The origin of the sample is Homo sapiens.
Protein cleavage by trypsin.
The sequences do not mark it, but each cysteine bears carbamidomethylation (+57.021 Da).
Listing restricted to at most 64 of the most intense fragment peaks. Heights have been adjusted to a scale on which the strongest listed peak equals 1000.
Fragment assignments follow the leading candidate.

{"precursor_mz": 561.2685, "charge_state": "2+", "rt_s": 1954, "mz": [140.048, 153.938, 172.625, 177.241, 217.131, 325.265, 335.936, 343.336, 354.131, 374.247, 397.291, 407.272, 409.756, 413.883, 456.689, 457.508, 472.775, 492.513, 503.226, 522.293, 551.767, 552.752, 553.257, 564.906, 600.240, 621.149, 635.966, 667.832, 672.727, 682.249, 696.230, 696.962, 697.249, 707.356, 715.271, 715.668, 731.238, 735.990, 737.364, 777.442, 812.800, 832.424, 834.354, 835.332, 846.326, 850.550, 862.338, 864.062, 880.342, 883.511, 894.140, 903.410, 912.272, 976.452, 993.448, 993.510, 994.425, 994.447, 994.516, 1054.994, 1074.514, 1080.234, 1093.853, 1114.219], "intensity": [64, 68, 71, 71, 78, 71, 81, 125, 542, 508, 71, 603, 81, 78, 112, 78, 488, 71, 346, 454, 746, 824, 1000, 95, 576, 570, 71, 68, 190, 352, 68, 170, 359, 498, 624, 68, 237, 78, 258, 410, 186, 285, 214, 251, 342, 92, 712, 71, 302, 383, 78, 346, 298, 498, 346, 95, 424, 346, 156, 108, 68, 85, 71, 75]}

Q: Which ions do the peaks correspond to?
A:
407.27  y3
522.29  y4
552.75  parent-NH3 2+
553.26  parent-NH3 2+ iso1
600.24  b4
697.25  b5-H2O
715.27  b5
862.34  b6
880.34  y6
993.45  y7
994.45  y7 iso1

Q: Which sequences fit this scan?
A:
1. KIY[Phospho]DDFLK (prob. 99%)

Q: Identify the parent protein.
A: PCNA-interacting partner (PARPBP, Q9NWS1), residues 93 to 100.